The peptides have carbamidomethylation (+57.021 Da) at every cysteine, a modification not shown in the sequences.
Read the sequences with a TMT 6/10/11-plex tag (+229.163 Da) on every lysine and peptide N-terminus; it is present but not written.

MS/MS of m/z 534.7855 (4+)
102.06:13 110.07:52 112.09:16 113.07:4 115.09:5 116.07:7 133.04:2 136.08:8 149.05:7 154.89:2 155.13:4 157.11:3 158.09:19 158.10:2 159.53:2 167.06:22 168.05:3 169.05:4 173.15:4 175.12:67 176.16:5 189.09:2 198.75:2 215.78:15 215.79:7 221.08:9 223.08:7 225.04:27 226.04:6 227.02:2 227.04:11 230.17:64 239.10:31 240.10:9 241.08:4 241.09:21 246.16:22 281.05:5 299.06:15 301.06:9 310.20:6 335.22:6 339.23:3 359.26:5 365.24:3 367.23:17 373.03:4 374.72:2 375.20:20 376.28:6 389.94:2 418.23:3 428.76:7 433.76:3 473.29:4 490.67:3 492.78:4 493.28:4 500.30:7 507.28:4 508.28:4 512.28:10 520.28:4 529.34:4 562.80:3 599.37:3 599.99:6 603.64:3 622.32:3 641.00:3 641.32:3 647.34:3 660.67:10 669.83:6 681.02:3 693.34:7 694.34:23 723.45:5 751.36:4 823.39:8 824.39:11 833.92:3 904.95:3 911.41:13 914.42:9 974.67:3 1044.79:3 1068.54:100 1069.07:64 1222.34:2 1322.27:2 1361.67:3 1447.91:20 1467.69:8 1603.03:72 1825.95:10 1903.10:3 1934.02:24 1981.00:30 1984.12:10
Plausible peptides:
- HLREEEEEGEKHR, near certain, 99%
Formula: C84[13C]8H148N26[15N]2O30
Theoretical neutral mass: 2135.1125 Da
Precursor error: +0.2 ppm
Bond coverage: 7 of 12
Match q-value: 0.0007
Precursor neutral mass: 2135.113 Da
Peaks accounted for: immonium E = 102.06, immonium H = 110.07, immonium R-NH3 = 112.09, y1-H2O = 157.11, y1-NH3 = 158.09, y1 = 175.12, cleaved tag = 230.17, b3-NH3++ = 310.20, y3++ = 335.22, a1 = 339.23, b1 = 367.23, b4-NH3++ = 374.72, y6++ = 492.78, y6++ 13C = 493.28, b6++ = 512.28, b8++ = 641.32, b9++ = 669.83, b10 = 1467.69

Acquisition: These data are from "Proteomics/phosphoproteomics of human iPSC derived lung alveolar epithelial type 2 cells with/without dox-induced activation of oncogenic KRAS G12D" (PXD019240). The analysed material came from Homo sapiens. Sample conditions: strain: iPSC line with NKX2-1 GFP and SFTPC tdTomato reporters; material: iPSC-derived alveolar epithelial type 2 cells; genotype: doxycycline-inducible KRAS G12D in AAVS1; extract: whole proteome; tmt mix: doxycycline vs vehicle. Cleaved with trypsin. Source instrument: Q Exactive HF-X. Processing: isotope clusters collapsed and converted to charge 1; other peaks left as measured.